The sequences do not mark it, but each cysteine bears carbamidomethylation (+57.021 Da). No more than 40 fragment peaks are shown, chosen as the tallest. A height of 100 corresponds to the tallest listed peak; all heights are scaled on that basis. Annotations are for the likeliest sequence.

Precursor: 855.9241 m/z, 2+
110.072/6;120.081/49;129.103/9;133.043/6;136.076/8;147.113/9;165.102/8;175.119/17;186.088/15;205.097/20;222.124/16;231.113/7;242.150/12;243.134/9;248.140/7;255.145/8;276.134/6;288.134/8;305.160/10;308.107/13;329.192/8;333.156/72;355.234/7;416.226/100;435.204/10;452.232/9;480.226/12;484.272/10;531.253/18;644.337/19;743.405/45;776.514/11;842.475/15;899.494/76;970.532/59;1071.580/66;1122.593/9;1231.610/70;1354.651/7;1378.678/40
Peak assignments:
m/z 175.119: y1
m/z 329.192: y3
m/z 416.226: y4
m/z 531.253: y5
m/z 644.337: y6
m/z 743.405: y7
m/z 842.475: y8
m/z 899.494: y9
m/z 970.532: y10
m/z 1071.580: y11
m/z 1231.610: y12
m/z 1378.678: y13
m/z 205.097: b2
m/z 333.156: b3
m/z 480.226: b4
m/z 255.145: y2-NH3
m/z 305.160: a3
m/z 452.232: a4
m/z 186.088: internal GQ
m/z 248.140: internal QF-CO
m/z 276.134: internal QF
m/z 308.107: internal FC
m/z 120.081: imm(F)
m/z 133.043: imm(C(cam))
First choice: FGQFCTAGVVIDSGPR
ID confidence: 90%
PTMs: only the fixed ones; Chemical formula: C75H115N21O23S; Theoretical neutral mass: 1709.8195 Da; Matched intensity: 84%; Cleavages seen: 13 of 15; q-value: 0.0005; Observed mass: 1709.834 Da

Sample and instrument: The study covers Spodoptera frugiperda and Trichoplusia ni. Conditions of this sample: strain: Sf21; material: cells; extract: tryptic peptides, high pH reversed-phase prefractionated; method: MaxQuant Andromeda peak list, HCD FTMS. The digesting enzyme was trypsin. Multiply charged fragments may be listed at their singly charged m/z, since the data were charge-deconvoluted.